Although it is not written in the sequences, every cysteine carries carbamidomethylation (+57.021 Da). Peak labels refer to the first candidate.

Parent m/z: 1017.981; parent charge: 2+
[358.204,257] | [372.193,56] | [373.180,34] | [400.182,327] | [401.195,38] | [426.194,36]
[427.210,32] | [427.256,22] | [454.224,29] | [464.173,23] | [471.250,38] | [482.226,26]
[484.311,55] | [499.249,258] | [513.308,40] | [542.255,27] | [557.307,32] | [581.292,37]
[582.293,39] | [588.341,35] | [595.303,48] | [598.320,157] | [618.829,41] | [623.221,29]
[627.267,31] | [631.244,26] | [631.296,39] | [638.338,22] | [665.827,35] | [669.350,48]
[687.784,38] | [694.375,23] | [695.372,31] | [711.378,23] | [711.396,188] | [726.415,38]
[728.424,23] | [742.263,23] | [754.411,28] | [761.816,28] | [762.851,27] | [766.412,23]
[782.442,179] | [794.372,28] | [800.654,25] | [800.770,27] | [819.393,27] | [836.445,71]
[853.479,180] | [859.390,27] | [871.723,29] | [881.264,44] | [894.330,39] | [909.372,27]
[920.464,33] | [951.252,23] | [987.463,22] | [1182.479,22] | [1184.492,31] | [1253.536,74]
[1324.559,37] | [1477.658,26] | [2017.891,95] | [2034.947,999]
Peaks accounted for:
358.204	y3
631.296	y6
859.390	y8
1182.479	y10
1253.536	y11
627.267	y11++
1324.559	y12
400.182	b4
499.249	b5
598.320	b6
711.396	b7
782.442	b8
853.479	b9
482.226	b5-NH3
581.292	b6-NH3
694.375	b7-NH3
836.445	b9-NH3
2034.947	prec
Ranked matches:
- GDNIVVLAACYNNDGTPNK: very high
Molecular formula: C85H135N25O31S
Calculated monoisotopic mass: 2033.9477 Da
Matched intensity: 65%
Organism: Saccharomyces cerevisiae

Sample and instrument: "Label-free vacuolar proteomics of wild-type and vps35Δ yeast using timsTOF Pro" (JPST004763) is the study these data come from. In terms of species, the sample is from Saccharomyces cerevisiae. The sample: strain: BY4741; material: isolated vacuoles; genotype: vps35 deletion; time: stationary phase. The proteins underwent trypsin digestion. These spectra were measured on timsTOF Pro.